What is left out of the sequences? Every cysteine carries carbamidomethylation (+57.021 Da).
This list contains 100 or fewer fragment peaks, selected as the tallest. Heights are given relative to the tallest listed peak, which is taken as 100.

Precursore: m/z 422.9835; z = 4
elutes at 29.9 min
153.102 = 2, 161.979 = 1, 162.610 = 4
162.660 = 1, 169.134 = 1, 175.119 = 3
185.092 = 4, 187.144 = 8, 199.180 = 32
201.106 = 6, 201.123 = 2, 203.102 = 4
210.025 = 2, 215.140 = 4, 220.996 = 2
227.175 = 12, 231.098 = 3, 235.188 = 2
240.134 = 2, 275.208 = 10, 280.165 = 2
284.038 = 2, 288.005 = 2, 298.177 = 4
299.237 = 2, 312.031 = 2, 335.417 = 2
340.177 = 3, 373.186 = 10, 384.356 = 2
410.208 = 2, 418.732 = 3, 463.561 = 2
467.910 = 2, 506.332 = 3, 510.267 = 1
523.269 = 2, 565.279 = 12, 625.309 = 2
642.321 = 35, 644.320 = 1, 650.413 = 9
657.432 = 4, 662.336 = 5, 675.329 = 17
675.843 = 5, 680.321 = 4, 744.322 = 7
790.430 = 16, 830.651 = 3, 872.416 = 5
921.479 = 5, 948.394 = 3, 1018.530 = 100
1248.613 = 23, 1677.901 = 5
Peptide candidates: {"IILTTEPMKEEEKK": "99%"}
Matched intensity: 65%
Bond coverage: 8 of 13
Residues whose order the peaks leave open: T5-E6
Matched peaks: int. TT-H2O = 185.092; int. LT-CO = 187.144; a2 = 199.180; int. TT = 203.102; int. LT = 215.140; b2 = 227.175; int. TE = 231.098; y2 = 275.208; y8+++ = 340.177; prec-NH3++++ = 418.732; y9-H2O++ = 565.279; y5-H2O = 644.320; y5 = 662.336; y11++ = 675.329; int. PMKEEE = 744.322; y6 = 790.430; y7 = 921.479; y8 = 1018.530; y10 = 1248.613

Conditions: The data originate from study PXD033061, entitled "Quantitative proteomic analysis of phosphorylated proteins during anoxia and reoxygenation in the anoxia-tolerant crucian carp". Species: Carassius carassius. Brain tissue lysed, acetone-precipitated, reduced, alkylated and trypsin-digested; phosphopeptides enriched on TiO2; nano-LC C18 50 cm, 180 min gradient; Q Exactive data-dependent top-10 HCD, label-free quantitation. Enzyme used for proteolysis: trypsin. The mass spectrometer was Q Exactive.